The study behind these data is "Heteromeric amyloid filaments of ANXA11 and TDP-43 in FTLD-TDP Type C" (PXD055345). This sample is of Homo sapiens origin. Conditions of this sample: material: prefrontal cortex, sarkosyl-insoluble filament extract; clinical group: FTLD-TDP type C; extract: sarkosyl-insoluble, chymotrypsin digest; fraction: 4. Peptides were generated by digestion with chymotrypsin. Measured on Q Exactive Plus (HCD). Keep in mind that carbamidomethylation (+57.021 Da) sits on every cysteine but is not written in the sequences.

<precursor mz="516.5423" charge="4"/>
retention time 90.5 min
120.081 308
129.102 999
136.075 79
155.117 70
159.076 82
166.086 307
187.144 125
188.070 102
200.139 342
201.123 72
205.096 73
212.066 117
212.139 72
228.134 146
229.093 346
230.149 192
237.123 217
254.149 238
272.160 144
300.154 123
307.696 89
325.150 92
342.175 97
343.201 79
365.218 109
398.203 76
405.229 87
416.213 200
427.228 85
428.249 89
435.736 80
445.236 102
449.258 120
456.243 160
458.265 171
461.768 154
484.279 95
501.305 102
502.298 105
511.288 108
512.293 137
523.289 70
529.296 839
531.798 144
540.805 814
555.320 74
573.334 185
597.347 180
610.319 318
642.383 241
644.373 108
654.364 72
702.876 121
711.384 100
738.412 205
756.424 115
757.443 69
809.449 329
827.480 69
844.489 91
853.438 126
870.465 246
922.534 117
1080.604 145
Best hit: TKADLINNLGTIAKSGTKAF
Confidence: 0.99
Chemical formula: C91H155N25O29
Monoisotopic mass: 2062.1423 Da
Precursor mass error: -1.0 ppm
Matched intensity: 73%
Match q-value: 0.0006
Residues the ladder does not order: T1-K2, A3-D4, G16-T17
Annotation:
120.081 308 <immonium F>
129.102 999 <?>
136.075 79 <?>
155.117 70 <?>
159.076 82 <internal-GT>
166.086 307 <y(1)>
187.144 125 <?>
188.070 102 <?>
200.139 342 <internal-KA>
201.123 72 <?>
205.096 73 <?>
212.066 117 <?>
212.139 72 <b(2)-18>
228.134 146 <internal-IN>
229.093 346 <internal-NN>
230.149 192 <b(2)>
237.123 217 <y(2)>
254.149 238 <internal-LGT-18>
272.160 144 <internal-LGT>
300.154 123 <internal-ADL>
307.696 89 <?>
325.150 92 <?>
342.175 97 <internal-INN>
343.201 79 <?>
365.218 109 <y(3)>
398.203 76 <b(4)-18>
405.229 87 <y(8)^2>
416.213 200 <b(4)>
427.228 85 <b(8)-17^2>
428.249 89 <internal-KADL>
435.736 80 <b(8)^2>
445.236 102 <?>
449.258 120 <?>
456.243 160 <internal-DLIN>
458.265 171 <?>
461.768 154 <y(9)^2>
484.279 95 <?>
501.305 102 <a(5)>
502.298 105 <?>
511.288 108 <b(5)-18>
512.293 137 <y(10)^2>
523.289 70 <y(5)>
529.296 839 <b(5)>
531.798 144 <y(11)-18^2>
540.805 814 <y(11)^2>
555.320 74 <?>
573.334 185 <?>
597.347 180 <y(12)^2>
610.319 318 <y(6)>
642.383 241 <b(6)>
644.373 108 <?>
654.364 72 <y(13)^2>
702.876 121 <y(14)-17^2>
711.384 100 <y(14)^2>
738.412 205 <y(7)>
756.424 115 <b(7)>
757.443 69 <?>
809.449 329 <y(8)>
827.480 69 <?>
844.489 91 <?>
853.438 126 <b(8)-17>
870.465 246 <b(8)>
922.534 117 <y(9)>
1080.604 145 <y(11)>